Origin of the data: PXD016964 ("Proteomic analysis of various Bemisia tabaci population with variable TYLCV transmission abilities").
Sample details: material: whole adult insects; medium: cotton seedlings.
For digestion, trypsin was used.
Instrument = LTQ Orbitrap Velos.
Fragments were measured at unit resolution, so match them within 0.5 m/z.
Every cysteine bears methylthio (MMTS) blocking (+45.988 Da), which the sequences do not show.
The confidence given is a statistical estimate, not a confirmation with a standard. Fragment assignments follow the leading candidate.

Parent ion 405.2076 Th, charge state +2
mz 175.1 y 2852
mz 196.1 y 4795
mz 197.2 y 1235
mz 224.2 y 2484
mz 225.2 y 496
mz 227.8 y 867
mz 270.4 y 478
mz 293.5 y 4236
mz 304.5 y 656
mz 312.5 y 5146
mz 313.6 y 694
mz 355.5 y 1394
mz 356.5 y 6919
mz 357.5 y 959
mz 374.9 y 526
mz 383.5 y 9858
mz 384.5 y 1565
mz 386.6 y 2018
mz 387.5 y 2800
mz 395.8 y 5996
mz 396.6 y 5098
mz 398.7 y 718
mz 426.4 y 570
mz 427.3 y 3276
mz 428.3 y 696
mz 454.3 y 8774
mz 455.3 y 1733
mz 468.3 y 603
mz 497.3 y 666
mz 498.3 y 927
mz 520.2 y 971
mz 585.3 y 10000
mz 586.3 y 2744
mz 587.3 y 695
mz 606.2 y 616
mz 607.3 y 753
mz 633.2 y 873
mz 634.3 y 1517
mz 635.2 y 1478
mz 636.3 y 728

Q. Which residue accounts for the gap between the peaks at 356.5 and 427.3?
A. Gap 70.8: alanine (A), residue mass 71.0.

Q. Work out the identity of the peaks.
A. y_1 = 175.1; y_2 = 312.5; y_3 = 383.5; y_4 = 454.3; y_4++ = 227.8; y_5 = 585.3; y_5++ = 293.5; b_3 = 356.5; b_4 = 427.3; b_5 = 498.3; a_6 = 607.3; b_3 iso1 = 357.5; y_3 iso1 = 384.5; b_4 iso1 = 428.3; y_4 iso1 = 455.3; y_5 iso1 = 586.3

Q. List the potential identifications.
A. [Gln->pyro-Glu]-QIMAAHR
Estimated confidence: very strong, 99%

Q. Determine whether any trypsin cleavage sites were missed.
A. No missed sites.